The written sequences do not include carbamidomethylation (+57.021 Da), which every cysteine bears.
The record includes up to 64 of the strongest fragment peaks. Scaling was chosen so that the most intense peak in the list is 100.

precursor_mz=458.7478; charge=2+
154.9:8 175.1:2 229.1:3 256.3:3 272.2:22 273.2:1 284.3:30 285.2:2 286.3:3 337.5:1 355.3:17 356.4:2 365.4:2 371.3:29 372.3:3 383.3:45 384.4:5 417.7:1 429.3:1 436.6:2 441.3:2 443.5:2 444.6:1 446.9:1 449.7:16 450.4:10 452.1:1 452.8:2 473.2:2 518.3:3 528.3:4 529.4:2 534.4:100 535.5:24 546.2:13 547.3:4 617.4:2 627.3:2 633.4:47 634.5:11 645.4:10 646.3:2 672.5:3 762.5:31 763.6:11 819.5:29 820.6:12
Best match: PGEVYVPR
Probability: 99%
Modified residues: none | Molecular formula: C42H65N11O12 | Matched intensity: 90% | Backbone bonds with an ion: 6 of 7 | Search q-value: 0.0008 | Measured neutral mass: 915.481 Da
Explained peaks:
- y2, 272.2
- y3, 371.3
- y4, 534.4
- y5, 633.4
- y6, 762.5
- y7, 819.5
- b3, 284.3
- b4, 383.3
- b5, 546.2
- b6, 645.4
- b5-18, 528.3
- a3, 256.3
- a4, 355.3
- a5, 518.3
- p-18^2, 449.7
- y3+i, 372.3
- b4+i, 384.4
- b5-18+i, 529.4
- y4+i, 535.5
- b5+i, 547.3
- y5+i, 634.5
- b6+i, 646.3
- y6+i, 763.6
- y7+i, 820.6

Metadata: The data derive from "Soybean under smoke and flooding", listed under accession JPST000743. Sample conditions: organism: Glycine max. Protease: trypsin. Instrument used: LTQ Orbitrap. Fragments were measured at unit resolution, so match them within 0.5 m/z.